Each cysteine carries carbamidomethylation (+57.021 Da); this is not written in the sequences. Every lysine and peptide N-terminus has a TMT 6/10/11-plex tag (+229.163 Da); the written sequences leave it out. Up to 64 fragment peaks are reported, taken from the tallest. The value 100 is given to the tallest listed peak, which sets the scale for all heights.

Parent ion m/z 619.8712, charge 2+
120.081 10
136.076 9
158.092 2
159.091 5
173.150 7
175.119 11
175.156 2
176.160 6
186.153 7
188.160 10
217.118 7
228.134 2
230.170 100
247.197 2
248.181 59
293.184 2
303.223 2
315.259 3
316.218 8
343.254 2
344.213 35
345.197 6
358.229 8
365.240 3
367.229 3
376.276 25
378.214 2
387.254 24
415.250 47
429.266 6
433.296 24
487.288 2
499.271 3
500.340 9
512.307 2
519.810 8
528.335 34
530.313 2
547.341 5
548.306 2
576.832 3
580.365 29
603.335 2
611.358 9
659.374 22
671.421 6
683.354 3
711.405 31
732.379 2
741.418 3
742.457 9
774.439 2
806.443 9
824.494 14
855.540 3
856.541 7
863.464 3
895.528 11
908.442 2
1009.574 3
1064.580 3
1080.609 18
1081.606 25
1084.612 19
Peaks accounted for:
230.170: tag ion
415.250: b2
344.213: b1
528.335: b3
711.405: y4
580.365: y3
376.276: y1
433.296: y2
387.254: a2
659.374: b4
824.494: y5
895.528: y6
120.081: F immonium
500.340: a3
611.358: precursor-NH3 2+
806.443: b5
316.218: a1
863.464: b6
ID: NAIMFGK
Est. probability: 0.99
Modifications: only the fixed ones; Formula: C51[13C]8H97N11[15N]2O13S; Calculated mass: 1237.7259 Da; Share of listed intensity explained: 59%; From protein: FACT complex subunit SPT16 (SUPT16H, Q9Y5B9); Organism: Homo sapiens; Observed mass: 1237.728 Da

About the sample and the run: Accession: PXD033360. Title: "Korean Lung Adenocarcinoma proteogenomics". The biological material was derived from Homo sapiens. The digesting enzyme was trypsin. The instrument in this experiment was Q Exactive; ions were fragmented by HCD.